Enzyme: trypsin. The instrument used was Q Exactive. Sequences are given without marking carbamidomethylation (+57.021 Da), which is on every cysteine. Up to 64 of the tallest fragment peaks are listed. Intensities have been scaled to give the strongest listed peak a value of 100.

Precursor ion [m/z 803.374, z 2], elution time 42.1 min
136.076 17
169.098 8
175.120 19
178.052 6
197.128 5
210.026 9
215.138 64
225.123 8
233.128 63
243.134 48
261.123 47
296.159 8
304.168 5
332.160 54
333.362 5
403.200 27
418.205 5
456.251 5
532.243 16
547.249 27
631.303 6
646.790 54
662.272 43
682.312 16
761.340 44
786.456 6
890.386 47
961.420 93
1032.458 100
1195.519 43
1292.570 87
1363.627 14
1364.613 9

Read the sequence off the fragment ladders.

The 2+ precursor ion, m/z 803.374, has neutral mass 1604.733 Da.

The y series goes from the C-terminus, and its starting value is water plus a proton (19.018):
y1 175.120: +156.102 = R
y3 418.205: +243.085 = a gap consistent with D + Q, or E + N, or G + W
y4 547.249: +129.044 = E
y5 662.272: +115.023 = D
y6 761.340: +99.068 = V
y7 890.386: +129.046 = E
y8 961.420: +71.034 = A
y9 1032.458: +71.038 = A
y10 1195.519: +163.061 = Y
y11 1292.570: +97.051 = P
y12 1363.627: +71.057 = A
Going from the last y ion to the whole peptide (MH+): 242.11 = a gap consistent with E + L/I, or N + Q

Putting the steps together: [242.11]APYAAEVDE[243.085]R. This is not a full sequence.

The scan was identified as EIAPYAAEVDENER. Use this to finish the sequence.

242.11: EI, 242.127 by calculation
243.085: NE, 243.086 by calculation
The whole peptide comes to 1604.732 Da, against 1604.733 measured.

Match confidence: near certain
Fragment annotation:
m/z 175.120: y1
m/z 418.205: y3
m/z 547.249: y4
m/z 662.272: y5
m/z 761.340: y6
m/z 890.386: y7
m/z 961.420: y8
m/z 1032.458: y9
m/z 1195.519: y10
m/z 1292.570: y11
m/z 646.790: y11 2+
m/z 1363.627: y12
m/z 682.312: y12 2+
m/z 243.134: b2
m/z 225.123: b2-H2O
m/z 296.159: b3-H2O
m/z 215.138: a2
m/z 169.098: int AP
m/z 233.128: int PY-CO
m/z 261.123: int PY
m/z 332.160: int APY
m/z 403.200: int APYA
m/z 532.243: int PYAAE
m/z 136.076: Imm-Y